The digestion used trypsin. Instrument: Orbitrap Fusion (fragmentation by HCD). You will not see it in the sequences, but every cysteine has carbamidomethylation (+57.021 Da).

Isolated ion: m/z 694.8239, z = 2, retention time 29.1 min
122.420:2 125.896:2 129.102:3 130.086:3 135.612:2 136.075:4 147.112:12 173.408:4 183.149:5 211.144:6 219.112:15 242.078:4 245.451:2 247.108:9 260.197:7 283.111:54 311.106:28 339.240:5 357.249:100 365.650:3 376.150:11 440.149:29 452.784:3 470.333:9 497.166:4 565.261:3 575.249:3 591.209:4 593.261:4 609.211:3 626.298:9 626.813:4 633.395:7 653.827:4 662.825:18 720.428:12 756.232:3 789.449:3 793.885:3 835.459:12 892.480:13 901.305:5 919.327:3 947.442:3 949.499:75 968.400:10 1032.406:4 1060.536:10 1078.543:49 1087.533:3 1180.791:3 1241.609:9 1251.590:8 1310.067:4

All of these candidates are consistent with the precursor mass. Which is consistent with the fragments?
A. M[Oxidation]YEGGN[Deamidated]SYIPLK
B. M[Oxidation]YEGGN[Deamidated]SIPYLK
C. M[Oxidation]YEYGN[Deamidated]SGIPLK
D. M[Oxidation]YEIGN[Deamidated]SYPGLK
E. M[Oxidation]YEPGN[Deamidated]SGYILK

The answer is M[Oxidation]YEGGN[Deamidated]SYIPLK, option A.

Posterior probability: 0.99
Peak identities: 129.102 y1-18 | 130.086 y1-17 | 136.075 Imm-Y | 147.112 y1 | 183.149 internal IP-28 | 211.144 internal IP | 247.108 b2-64 | 260.197 y2 | 283.111 a2 | 311.106 b2 | 339.240 y3-18 | 357.249 y3 | 376.150 b3-64 | 440.149 b3 | 470.333 y4 | 497.166 b4 | 633.395 y5 | 662.825 prec-64^2 | 720.428 y6 | 835.459 y7 | 892.480 y8 | 901.305 b8-18 | 919.327 b8 | 949.499 y9 | 968.400 b9-64 | 1032.406 b9 | 1060.536 y10-18 | 1078.543 y10 | 1241.609 y11